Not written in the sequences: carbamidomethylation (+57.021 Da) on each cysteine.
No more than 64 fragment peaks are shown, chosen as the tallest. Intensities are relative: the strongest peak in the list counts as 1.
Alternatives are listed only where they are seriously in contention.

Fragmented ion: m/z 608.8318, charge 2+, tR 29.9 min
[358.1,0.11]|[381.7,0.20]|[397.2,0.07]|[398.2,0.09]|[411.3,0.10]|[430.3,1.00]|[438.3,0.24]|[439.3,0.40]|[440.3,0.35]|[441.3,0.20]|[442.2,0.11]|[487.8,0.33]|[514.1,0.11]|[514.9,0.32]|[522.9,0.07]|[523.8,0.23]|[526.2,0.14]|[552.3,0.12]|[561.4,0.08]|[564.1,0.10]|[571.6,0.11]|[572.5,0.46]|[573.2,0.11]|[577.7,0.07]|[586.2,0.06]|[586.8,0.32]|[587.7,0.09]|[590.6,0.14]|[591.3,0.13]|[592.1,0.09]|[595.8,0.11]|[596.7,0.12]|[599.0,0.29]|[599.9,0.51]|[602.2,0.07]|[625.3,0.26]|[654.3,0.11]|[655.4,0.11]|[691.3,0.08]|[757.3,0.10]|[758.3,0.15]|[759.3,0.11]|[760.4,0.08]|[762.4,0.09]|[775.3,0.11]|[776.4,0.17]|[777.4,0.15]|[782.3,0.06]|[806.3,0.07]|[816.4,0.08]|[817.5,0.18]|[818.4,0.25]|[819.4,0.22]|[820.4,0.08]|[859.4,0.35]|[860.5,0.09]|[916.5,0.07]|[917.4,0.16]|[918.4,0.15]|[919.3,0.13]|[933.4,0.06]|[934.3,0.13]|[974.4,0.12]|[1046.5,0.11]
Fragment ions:
* 411.3 = y3 +IIR[Label:13C(6)15N(4)]
* 526.2 = y4 +D
* 625.3 = y5 +V
* 762.4 = y6 +H
* 381.7 = y6^2+
* 859.4 = y7 +P
* 430.3 = y7^2+
* 974.4 = y8 +D
* 487.8 = y8^2+
* 552.3 = y9^2+ +E
* 358.1 = b3 +LED
* 691.3 = b6 +PHV
* 806.3 = b7 +D
* 599.9 = precursor-18^2+
* 860.5 = y7 13C
Best hit: LEDPHVDIIR[Label:13C(6)15N(4)]
Reliability: confident
Close rivals: nothing close
Mods: a heavy SILAC label on R10
Elemental formula: C47[13C]6H87N11[15N]4O17
Explained intensity: 33%
Backbone bonds with an ion: 7 of 9
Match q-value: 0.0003
From protein: Transmembrane protein 43 (TMEM43, Q9BTV4)
Protein positions: 211-220
Order not shown by the fragments: I8-R10

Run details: Species of origin: Homo sapiens. Sample conditions: strain: HEK293; material: cells; genotype: stable BZW2 expression; extract: anti-FLAG immunoprecipitation. Enzymatic digestion was performed using trypsin. Instrument: Orbitrap Fusion; fragmentation: CID. Expect fragment mass errors of up to 0.5 m/z.